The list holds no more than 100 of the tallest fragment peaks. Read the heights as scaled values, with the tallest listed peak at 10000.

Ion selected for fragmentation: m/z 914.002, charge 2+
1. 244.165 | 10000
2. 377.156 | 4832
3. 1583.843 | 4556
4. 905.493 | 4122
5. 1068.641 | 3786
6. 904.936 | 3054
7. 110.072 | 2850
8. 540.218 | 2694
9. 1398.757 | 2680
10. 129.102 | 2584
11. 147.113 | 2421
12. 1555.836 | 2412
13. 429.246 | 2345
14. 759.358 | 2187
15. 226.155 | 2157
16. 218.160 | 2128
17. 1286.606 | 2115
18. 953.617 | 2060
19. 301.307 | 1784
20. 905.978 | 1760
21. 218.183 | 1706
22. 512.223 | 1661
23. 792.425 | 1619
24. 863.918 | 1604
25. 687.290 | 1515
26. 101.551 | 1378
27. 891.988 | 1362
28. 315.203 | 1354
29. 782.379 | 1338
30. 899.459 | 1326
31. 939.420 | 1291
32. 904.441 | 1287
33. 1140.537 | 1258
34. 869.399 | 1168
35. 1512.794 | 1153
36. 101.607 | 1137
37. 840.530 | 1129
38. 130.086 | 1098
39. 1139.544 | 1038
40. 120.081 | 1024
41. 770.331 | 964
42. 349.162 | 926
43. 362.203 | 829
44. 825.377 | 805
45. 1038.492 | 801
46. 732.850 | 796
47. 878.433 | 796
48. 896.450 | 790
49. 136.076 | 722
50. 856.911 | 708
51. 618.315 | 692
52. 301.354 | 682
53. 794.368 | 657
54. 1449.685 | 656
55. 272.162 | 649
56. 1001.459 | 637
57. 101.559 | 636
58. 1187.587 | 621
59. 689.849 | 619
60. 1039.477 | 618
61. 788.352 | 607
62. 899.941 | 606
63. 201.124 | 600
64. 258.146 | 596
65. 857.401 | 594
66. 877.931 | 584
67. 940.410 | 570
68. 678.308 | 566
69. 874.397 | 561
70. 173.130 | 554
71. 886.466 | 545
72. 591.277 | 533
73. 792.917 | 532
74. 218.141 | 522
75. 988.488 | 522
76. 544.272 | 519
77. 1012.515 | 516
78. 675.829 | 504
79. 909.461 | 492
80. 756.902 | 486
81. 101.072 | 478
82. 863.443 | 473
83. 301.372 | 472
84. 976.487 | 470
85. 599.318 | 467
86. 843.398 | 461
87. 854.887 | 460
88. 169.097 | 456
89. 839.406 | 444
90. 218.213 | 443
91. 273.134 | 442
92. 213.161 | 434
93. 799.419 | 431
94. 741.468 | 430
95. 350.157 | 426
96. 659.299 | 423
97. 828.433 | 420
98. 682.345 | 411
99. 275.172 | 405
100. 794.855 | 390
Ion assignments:
147.113 → y1
244.165 → y2
315.203 → y3
429.246 → y4
544.272 → y5
759.358 → y7
874.397 → y8
1187.587 → y11
1555.836 → y14
272.162 → b3
741.468 → b7
840.530 → b8
953.617 → b9
1068.641 → b10
1398.757 → b13
1512.794 → b14
756.902 → b14(2+)
1583.843 → b15
792.425 → b15(2+)
129.102 → y1-H2O
130.086 → y1-NH3
226.155 → y2-H2O
905.493 → prec-NH3(2+)
Peptide: SALLRVTVLDTNDNAPK
Confidence in the match: 99%
Modified residues: none | Matched intensity: 41% | Backbone bonds with an ion: 11 of 16 | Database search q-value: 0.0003 | Source protein: Protocadherin 1 (Pcdh1, F7BJK1) | Protein positions: 102-118 | Neutral mass: 1825.989 Da | Order taken from the database: S1-L3, L4-V6, T11-N12

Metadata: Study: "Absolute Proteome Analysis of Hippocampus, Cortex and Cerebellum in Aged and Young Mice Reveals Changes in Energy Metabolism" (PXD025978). Biological source: Mus musculus. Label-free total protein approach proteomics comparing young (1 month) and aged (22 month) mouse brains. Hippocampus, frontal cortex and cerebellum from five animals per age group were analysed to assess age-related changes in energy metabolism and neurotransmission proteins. The sample: strain: C57BL/10J; extract: SDS lysate, MED FASP LysC and trypsin digest. Enzyme used for proteolysis: trypsin. Mass spectrometer Q Exactive HF, fragmentation HCD.